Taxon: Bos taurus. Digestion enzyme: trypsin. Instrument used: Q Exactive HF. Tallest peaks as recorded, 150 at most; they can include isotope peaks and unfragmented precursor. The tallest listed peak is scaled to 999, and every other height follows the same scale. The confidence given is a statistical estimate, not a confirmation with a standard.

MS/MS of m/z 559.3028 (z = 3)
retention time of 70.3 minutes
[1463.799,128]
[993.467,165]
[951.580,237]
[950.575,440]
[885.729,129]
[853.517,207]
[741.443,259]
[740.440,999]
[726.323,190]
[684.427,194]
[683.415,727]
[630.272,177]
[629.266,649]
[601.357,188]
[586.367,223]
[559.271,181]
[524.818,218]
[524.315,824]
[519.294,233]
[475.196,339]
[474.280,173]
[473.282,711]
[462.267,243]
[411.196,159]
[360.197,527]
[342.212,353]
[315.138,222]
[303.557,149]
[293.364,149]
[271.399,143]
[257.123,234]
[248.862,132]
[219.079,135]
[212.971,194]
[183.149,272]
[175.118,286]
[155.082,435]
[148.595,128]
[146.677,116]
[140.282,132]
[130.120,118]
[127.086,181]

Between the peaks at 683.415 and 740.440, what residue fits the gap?
The spacing of 57.025 matches glycine (G), whose residue mass is 57.021.

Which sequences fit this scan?
AGQAM[Oxidation]PGPPLGPILGQR, near certain

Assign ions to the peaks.
internal PG-CO 127.086 | internal PG 155.082 | y1 175.118 | internal AM[Oxidation] 219.079 | b3 257.123 | y6++ 342.212 | y3 360.197 | b5-CH4SO 411.196 | internal PGPPL 462.267 | y4 473.282 | b5 475.196 | internal PGPPLG 519.294 | y10++ 524.315 | y10++ isotope 524.818 | y5 586.367 | y12++ 601.357 | b7 629.266 | b7 isotope 630.272 | y6 683.415 | b8 726.323 | y7 740.440 | y7 isotope 741.443 | y8 853.517 | y9 950.575 | y9 isotope 951.580 | b11 993.467

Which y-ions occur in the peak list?
y1, y3, y4, y5, y6, y7, y8, y9, y10 and y12.

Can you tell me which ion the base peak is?
The annotation at m/z 740.440 is y7, which stands for the last 7 residues (GPILGQR), charge 1+.

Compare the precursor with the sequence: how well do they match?
The error is -0.6 ppm, given a calculated m/z of 559.3031.